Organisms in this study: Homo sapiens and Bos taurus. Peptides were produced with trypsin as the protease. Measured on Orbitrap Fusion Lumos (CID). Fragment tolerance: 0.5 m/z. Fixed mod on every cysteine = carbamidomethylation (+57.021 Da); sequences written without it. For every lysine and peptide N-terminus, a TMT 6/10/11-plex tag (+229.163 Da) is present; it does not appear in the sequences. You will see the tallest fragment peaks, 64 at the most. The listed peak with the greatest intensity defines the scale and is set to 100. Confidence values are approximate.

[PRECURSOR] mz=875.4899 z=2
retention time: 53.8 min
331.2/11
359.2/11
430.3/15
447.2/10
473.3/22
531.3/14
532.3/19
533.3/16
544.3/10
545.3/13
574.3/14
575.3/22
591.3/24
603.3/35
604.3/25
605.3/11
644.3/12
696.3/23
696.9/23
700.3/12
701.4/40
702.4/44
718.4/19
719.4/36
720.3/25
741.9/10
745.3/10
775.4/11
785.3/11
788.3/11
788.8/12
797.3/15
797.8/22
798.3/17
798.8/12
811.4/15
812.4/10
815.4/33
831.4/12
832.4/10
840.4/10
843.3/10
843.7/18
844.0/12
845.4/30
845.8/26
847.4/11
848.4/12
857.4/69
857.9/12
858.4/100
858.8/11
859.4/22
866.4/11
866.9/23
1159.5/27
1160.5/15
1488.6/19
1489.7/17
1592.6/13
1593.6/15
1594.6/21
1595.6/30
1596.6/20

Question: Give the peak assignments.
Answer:
y5 591.3
y10^2 696.3
b1 359.2
b3 574.3
b6 1159.5
a1 331.2
parent-H2O^2 866.4
b6 13C 1160.5

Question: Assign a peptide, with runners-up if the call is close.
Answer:
  ESQKVELSESR (firm)

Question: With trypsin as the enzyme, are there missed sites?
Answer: Cleavage did not occur after K4; the total is 1.

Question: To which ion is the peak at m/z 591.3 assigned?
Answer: m/z 591.3 is y5: the last 5 residues (LSESR), charge 1+.

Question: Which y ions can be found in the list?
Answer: y5 and y10.